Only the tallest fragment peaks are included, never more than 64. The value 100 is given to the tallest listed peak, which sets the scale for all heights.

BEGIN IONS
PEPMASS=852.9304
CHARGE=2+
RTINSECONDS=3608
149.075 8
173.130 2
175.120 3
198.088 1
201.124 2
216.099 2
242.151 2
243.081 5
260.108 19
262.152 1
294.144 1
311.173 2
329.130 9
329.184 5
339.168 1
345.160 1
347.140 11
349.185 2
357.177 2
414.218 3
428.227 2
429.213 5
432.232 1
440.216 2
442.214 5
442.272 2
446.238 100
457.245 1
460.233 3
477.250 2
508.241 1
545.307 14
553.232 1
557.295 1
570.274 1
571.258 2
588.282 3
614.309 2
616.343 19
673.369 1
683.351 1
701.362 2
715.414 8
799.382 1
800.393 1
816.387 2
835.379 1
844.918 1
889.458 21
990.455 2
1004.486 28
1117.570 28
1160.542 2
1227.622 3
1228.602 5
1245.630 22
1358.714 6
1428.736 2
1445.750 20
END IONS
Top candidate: MQSLQLDC(pam)VAVPSSR, good
Modified residues: propionamide on C8
Precursor mass error: +7.5 ppm
Intensity explained: 92%
Cleavages seen: 13 of 14
Species: Homo sapiens
Ions assigned: 175.120 y1, 262.152 y2, 349.185 y3, 446.238 y4, 545.307 y5, 616.343 y6, 715.414 y7, 889.458 y8, 1004.486 y9, 1117.570 y10, 1245.630 y11, 1358.714 y12, 1445.750 y13, 260.108 b2, 347.140 b3, 588.282 b5, 701.362 b6, 816.387 b7, 1160.542 b10, 428.227 y4-H2O, 429.213 y4-NH3, 1227.622 y11-H2O, 1228.602 y11-NH3, 614.309 y11-H2O++, 1428.736 y13-NH3, 243.081 b2-NH3, 329.130 b3-H2O, 442.214 b4-H2O, 570.274 b5-H2O, 571.258 b5-NH3, 683.351 b6-H2O, 673.369 a6, 173.130 internal-SL-CO, 198.088 internal-QS-H2O, 201.124 internal-SL, 216.099 internal-QS, 242.151 internal-LQ, 311.173 internal-QSL-H2O, 329.184 internal-QSL, 345.160 internal-C(pam)VA, 357.177 internal-QLD, 457.245 internal-QSLQ

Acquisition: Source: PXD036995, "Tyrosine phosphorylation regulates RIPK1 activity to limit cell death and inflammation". The sample was sourced from Homo sapiens. The study asks how tyrosine phosphorylation of RIPK1 regulates TNF-induced cell death and inflammation. For the proteomics part, Flag-tagged human RIPK1 was overexpressed in HEK293T cells and immunoprecipitated to identify associated proteins, including candidate kinases, by LC-MS/MS of excised gel bands. Conditions of this sample: strain: HEK293T; material: cells; genotype: overexpression of Flag-tagged human RIPK1; treatment: anti-Flag pull-down of Flag-RIPK1; extract: anti-Flag immunoprecipitate, in-gel tryptic digest. The proteins had been digested by trypsin. The spectra come from Orbitrap Fusion, and fragmentation was by HCD.